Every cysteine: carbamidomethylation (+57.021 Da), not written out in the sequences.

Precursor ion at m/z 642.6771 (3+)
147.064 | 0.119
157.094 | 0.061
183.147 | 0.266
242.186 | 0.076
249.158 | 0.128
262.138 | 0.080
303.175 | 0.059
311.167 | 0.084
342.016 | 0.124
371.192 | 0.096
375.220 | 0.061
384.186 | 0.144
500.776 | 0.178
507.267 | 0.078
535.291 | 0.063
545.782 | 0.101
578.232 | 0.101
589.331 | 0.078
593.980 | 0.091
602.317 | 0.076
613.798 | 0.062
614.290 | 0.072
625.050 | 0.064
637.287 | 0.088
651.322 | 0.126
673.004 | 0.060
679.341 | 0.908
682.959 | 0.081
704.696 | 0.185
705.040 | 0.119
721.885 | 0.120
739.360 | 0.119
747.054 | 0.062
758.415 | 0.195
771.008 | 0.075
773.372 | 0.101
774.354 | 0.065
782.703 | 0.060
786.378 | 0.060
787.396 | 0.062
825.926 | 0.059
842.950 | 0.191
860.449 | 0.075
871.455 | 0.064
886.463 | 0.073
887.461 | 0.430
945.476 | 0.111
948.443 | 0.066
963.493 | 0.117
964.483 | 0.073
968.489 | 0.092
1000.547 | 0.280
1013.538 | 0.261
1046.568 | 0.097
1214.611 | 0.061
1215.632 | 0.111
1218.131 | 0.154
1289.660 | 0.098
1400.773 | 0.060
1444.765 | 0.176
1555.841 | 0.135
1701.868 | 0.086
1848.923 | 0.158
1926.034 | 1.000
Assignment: LQEIGAVNQLAEEDLKR
Probability: 90%
Modified residues: none; Molecular formula: C82H140N24O29; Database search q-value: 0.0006; Source protein: Chromosome partition protein Smc (smc, A0A1N5U6E7); Residues: 970-986; Organism: Cuniculiplasma divulgatum; Measured neutral mass: 1925.009 Da; Residues the ladder does not order: L1-Q2, G5-V7, N8-L10, A11-R17
Explained peaks:
parent	1926.03
y15 2+	842.95
y14	1555.84
y13 2+	721.89
y10	1215.63
b3	371.19
y7	860.45

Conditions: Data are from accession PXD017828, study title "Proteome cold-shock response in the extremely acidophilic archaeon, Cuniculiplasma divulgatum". In terms of species, the sample is from Cuniculiplasma divulgatum. Cells bead-beaten in ammonium bicarbonate with protease inhibitors; RapiGest denaturation, DTT/iodoacetamide, overnight trypsin digestion; glycophosphorylase B standard spiked; nanoACQUITY UPLC with SYNAPT G2-Si label-free quantification. Conditions of this sample: strain: S5 (JCM 30642T); material: cells; medium: modified DSMZ medium 88. The enzyme used for digestion was trypsin.